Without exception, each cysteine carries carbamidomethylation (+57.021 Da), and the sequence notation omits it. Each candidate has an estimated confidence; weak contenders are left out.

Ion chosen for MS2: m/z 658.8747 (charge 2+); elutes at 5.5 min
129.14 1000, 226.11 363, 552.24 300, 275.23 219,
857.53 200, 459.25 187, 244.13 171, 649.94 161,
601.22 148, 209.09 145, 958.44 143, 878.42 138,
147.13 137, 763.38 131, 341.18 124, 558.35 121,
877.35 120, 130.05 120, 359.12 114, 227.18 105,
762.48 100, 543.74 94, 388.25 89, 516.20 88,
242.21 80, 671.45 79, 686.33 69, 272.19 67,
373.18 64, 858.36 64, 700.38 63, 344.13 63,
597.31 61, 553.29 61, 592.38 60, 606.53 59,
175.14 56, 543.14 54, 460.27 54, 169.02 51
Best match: DKDTGELVALKK (confidence 0.99)
Precursor error: +0.1 ppm | Intensity explained: 58% | Cleavages seen: 9 of 11 | Observed mass: 1315.735 Da | Residues the ladder does not order: D1-K2, G5-E6
Assignments:
129.14 y1-H2O
226.11 b2-H2O
275.23 y2
857.53 y8
459.25 y4
244.13 b2
649.94 p-H2O²⁺
958.44 y9
147.13 y1
341.18 b3-H2O
558.35 y5
359.12 b3
388.25 y3
671.45 y6
858.36 b8
592.38 y11-H2O²⁺

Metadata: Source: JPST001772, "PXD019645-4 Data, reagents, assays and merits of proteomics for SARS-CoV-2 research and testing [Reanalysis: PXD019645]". Cleavage enzyme: trypsin. Spectrometer: Orbitrap Fusion Lumos. Fragments were measured at unit resolution, so match them within 0.5 m/z.